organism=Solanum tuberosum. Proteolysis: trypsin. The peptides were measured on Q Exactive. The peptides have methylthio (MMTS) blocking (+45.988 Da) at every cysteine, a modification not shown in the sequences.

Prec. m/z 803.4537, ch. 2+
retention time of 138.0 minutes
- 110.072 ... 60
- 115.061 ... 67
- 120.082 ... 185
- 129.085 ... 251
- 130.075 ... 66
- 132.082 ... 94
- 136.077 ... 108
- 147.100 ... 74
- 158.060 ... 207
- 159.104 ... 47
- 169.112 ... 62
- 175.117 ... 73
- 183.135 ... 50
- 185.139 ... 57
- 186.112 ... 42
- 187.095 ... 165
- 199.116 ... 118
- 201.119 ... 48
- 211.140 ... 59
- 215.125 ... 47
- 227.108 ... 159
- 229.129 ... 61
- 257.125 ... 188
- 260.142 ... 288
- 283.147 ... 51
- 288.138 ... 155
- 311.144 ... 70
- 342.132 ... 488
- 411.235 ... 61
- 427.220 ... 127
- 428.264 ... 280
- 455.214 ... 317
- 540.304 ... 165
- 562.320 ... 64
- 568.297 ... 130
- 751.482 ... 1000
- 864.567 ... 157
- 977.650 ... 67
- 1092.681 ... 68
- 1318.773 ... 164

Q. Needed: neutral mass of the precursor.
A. Result 1604.893 Da; calc: (m/z − 1.00728) × 2.

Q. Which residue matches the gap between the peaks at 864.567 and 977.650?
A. The separation is 113.083, consistent with leucine or isoleucine (L/I) at residue mass 113.084.

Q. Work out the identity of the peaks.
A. 175.117 y1; 260.142 a2; 288.138 b2; 342.132 PED internal; 411.235 y4-NH3; 428.264 y4; 455.214 PEDL internal; 568.297 PEDLL internal; 751.482 y7; 864.567 y8; 977.650 y9; 1092.681 y10; 1318.773 y12

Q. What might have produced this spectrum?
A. {"TWPEDLLPLIPVGR": 0.99}

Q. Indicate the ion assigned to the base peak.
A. That peak, m/z 751.482, is y7: the last 7 residues (PLIPVGR), charge 1+.

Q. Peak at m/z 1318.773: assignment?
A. m/z 1318.773 is identified as y12, representing the last 12 residues (PEDLLPLIPVGR), charge 1+.

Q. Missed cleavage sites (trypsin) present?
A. No missed sites.